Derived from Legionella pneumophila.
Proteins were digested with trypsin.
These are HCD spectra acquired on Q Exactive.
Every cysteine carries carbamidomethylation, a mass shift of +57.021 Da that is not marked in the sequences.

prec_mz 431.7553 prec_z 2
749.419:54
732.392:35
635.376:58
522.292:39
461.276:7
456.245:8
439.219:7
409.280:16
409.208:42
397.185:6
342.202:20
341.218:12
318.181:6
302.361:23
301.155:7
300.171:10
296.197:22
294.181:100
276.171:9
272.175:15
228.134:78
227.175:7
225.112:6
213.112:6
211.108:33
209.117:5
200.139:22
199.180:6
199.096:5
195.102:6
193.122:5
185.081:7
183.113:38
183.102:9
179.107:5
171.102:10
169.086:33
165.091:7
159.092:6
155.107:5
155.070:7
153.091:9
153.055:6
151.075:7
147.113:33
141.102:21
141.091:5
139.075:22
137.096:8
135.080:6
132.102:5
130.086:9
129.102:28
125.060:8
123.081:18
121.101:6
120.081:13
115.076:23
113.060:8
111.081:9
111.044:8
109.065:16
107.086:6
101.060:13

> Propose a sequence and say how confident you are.
LNLLDFK - very high, 99%

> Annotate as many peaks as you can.
120.081 -> immonium F; 129.102 -> y1-18; 130.086 -> y1-17; 147.113 -> y1; 199.180 -> int(LL-28); 200.139 -> a2; 211.108 -> b2-17; 227.175 -> int(LL); 228.134 -> b2; 276.171 -> y2-18; 294.181 -> y2; 341.218 -> b3; 342.202 -> int(LLD); 409.208 -> y3; 456.245 -> int(NLLD); 522.292 -> y4; 635.376 -> y5; 732.392 -> y6-17; 749.419 -> y6

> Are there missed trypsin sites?
The peptide contains none.